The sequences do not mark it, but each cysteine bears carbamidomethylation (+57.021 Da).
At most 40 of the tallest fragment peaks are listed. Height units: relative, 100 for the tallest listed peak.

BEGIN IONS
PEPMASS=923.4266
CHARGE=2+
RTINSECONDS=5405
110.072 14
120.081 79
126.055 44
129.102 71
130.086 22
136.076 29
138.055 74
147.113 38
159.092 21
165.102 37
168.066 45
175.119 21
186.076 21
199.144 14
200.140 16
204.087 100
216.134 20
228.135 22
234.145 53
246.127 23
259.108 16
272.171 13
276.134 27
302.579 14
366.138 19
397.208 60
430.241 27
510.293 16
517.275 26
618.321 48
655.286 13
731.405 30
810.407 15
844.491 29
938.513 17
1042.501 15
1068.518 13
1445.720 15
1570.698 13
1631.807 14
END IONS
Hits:
  FQDDSWEKNWIYSK, high
Elemental formula: C86H116N20O26 | Monoisotopic mass: 1844.8370 Da | Precursor mass error: +0.9 ppm | Share of listed intensity explained: 44% | Backbone bonds with an ion: 7 of 13 | Protein: Vesicle-fusing ATPase (GEV33_010984, A0A8J6HBT9) | Location: 27-40 | Observed mass: 1844.839 Da
Fragment assignments:
147.113  y_1
234.145  y_2
397.208  y_3
510.293  y_4
810.407  y_6
938.513  y_7
276.134  b_2
129.102  y_1-H2O
130.086  y_1-NH3
216.134  y_2-H2O
618.321  y_9-H2O^2
259.108  b_2-NH3
120.081  imm. F
136.076  imm. Y
159.092  imm. W

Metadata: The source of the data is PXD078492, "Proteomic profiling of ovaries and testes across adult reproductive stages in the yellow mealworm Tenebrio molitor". The biological material was derived from Tenebrio molitor. Conditions of this sample: material: ovary; time: 1 days post-eclosion. Proteins were cut into peptides with trypsin. Spectra from Q Exactive HF, fragmentation method HCD.